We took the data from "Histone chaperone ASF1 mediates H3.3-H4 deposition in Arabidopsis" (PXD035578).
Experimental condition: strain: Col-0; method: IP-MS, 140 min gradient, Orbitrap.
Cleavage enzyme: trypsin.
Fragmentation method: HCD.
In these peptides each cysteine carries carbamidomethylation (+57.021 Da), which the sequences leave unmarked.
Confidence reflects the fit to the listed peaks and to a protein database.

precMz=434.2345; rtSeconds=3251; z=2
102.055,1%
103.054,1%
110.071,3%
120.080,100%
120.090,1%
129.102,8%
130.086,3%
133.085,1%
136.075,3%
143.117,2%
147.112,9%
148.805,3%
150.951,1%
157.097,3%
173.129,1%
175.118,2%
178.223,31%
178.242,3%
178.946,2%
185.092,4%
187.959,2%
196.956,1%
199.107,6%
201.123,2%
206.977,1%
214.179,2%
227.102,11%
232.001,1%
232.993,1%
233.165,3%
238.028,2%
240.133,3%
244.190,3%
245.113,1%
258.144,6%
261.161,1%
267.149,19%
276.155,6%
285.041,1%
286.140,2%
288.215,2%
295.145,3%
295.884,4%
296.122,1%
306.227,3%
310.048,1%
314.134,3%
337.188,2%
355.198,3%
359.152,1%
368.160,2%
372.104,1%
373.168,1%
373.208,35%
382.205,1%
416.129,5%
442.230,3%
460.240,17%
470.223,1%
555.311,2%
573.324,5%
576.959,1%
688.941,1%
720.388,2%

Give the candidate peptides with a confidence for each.
FFISPEK
Chance of being right: 0.99

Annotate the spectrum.
120.080 = immonium F, 373.208 = y3, 267.149 = a2, 460.240 = y4, 227.102 = int. PE, 147.112 = y1, 129.102 = y1-18, 199.107 = int. PE-28, 258.144 = y2-18, 276.155 = y2, 573.324 = y5, 185.092 = int. SP, 157.097 = int. SP-28, 130.086 = y1-17, 295.145 = b2, 442.230 = y4-18, 314.134 = int. SPE, 355.198 = y3-18, 233.165 = int. FI-28, 720.388 = y6, 201.123 = int. IS, 555.311 = y5-18, 173.129 = int. IS-28, 296.122 = int. SPE-18, 261.161 = int. FI, 102.055 = immonium E

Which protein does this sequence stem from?
H/ACA ribonucleoprotein complex subunit 1-like protein 2 (At5g18180, Q9FK53), residues 117 to 123; number of other genes with the same peptide: 3.